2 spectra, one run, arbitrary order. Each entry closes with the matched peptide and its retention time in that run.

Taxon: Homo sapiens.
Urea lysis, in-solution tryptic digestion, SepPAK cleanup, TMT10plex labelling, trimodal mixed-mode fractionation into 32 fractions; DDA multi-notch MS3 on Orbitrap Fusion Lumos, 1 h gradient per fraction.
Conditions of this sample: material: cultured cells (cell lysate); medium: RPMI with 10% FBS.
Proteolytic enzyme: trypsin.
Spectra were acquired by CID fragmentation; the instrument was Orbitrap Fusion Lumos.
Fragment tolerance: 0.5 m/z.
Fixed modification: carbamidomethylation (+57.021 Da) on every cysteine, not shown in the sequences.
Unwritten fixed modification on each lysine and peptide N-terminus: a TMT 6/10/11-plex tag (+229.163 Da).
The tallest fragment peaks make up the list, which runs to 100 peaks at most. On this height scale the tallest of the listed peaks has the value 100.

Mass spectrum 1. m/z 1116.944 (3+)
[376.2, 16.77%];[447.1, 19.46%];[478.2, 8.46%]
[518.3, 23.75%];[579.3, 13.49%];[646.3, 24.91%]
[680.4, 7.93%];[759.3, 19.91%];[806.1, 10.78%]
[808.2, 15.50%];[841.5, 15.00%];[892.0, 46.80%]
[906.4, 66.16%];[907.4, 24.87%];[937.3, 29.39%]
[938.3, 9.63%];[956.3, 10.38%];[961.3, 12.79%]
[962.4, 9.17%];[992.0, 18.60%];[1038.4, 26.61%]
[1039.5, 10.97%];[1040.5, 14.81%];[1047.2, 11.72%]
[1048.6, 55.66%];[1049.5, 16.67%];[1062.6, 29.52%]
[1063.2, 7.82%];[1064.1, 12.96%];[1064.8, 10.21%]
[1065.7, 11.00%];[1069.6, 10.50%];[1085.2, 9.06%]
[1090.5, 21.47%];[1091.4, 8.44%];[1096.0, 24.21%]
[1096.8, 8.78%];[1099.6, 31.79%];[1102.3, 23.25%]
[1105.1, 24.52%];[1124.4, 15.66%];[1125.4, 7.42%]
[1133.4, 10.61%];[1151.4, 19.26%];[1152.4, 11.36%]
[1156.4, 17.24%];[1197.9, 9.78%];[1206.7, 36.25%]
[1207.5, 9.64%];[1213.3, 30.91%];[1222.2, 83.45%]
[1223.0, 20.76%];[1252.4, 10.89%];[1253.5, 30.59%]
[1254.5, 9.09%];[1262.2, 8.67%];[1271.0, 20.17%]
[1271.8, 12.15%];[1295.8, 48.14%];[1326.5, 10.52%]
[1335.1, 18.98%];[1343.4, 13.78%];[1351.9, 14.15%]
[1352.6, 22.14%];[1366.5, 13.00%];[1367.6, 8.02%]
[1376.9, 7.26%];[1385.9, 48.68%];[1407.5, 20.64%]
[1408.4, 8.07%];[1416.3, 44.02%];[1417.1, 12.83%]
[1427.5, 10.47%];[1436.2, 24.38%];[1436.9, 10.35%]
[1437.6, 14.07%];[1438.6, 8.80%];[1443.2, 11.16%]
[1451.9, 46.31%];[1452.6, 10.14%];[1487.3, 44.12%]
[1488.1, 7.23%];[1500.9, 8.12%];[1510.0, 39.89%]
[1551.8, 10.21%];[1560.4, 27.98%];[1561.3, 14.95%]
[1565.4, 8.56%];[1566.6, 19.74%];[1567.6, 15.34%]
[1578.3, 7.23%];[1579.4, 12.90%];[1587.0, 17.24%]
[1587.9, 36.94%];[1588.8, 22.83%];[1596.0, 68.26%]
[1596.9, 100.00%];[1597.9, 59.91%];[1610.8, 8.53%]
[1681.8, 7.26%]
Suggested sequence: TFTTQETITNAETAKEW[Dioxidation]FLQAAK (fairly high, 90%)
Explained peaks:
1222.2	b17(2+)
906.4	y6
1048.6	b15(2+)
1385.9	y20(2+)
1295.8	b18(2+)
892.0	y11(2+)
1451.9	b21(2+)
1487.3	b22(2+)
1416.3	b20(2+)
1510.0	y22(2+)
1206.7	y17(2+)
1099.6	y15(2+)
1253.5	y8
937.3	b6
1038.4	b7
646.3	y4
907.4	y6 isotope
1436.2	y21(2+)
518.3	y3
1352.6	b19(2+)
1271.0	y18(2+)
759.3	y5
1566.6	b12
447.1	y2
1151.4	b8
1335.1	y19(2+)
992.0	y13(2+)
376.2	y1
1124.4	y7
808.2	b5
1567.6	b12 isotope
841.5	y10(2+)
1437.6	b11
579.3	b3
1366.5	b10
1152.4	b8 isotope
1039.5	b7 isotope
1252.4	b9
1133.4	b8-H2O
938.3	b6 isotope
1254.5	y8 isotope
1438.6	b11 isotope
1610.8	y9
478.2	b2
1367.6	b10 isotope
680.4	b4
1125.4	y7 isotope
1681.8	y10
Retention time: 45.2 min

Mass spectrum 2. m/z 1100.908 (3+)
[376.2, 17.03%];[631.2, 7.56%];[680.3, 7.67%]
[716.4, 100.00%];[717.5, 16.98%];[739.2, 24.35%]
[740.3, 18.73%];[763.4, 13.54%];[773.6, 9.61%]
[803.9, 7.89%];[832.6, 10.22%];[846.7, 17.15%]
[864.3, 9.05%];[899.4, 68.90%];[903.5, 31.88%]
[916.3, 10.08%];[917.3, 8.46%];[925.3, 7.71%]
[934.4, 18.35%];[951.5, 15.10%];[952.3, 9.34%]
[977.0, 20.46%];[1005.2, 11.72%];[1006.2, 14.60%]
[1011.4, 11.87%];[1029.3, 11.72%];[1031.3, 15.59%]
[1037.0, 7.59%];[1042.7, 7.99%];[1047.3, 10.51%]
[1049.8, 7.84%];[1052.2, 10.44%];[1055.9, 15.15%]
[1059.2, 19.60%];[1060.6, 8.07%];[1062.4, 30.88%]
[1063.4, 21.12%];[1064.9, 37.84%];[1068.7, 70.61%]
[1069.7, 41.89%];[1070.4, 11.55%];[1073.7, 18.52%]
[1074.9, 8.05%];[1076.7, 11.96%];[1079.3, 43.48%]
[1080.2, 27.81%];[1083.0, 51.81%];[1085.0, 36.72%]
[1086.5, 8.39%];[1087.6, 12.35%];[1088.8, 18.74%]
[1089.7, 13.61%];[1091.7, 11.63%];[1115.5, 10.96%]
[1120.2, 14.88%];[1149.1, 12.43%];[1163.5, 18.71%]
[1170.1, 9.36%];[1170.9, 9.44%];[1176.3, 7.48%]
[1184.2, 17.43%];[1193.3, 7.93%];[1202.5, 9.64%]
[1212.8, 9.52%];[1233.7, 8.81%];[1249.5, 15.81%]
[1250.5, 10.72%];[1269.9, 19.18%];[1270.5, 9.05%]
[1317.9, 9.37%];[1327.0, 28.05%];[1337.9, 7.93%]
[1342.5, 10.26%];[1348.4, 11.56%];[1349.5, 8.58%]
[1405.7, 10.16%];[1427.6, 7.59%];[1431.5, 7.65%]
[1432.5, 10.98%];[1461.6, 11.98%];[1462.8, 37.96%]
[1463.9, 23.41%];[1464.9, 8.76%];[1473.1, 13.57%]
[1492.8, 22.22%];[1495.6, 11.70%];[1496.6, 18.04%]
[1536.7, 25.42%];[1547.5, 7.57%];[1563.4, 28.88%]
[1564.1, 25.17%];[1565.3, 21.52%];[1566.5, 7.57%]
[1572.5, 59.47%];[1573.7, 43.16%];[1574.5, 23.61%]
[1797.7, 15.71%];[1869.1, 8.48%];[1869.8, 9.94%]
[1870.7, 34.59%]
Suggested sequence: SGPFGQLFRPDNFIFGQTGAGNNW[Oxidation]AK (fairly high, 90%)
Explained peaks:
716.4	b11(2+)
903.5	b14(2+)
1062.4	y8
1327.0	b23(2+)
1492.8	y25(2+)
1063.4	y8 isotope
977.0	b15(2+)
1269.9	b22(2+)
1163.5	y9
934.4	y6
1184.2	b20(2+) or y19-H2O(2+)
376.2	y1
1249.5	y20(2+)
763.4	y4
1149.1	b19(2+)
1495.6	y12
1342.5	y22(2+)
1869.8	y15
773.6	b12(2+)
1212.8	b21(2+)
1317.9	b23-H2O(2+)
1060.6	b17-H2O(2+)
1193.3	y19(2+)
1431.5	b11
1427.6	b24(2+)
631.2	y3-H2O
Retention time: 47.4 min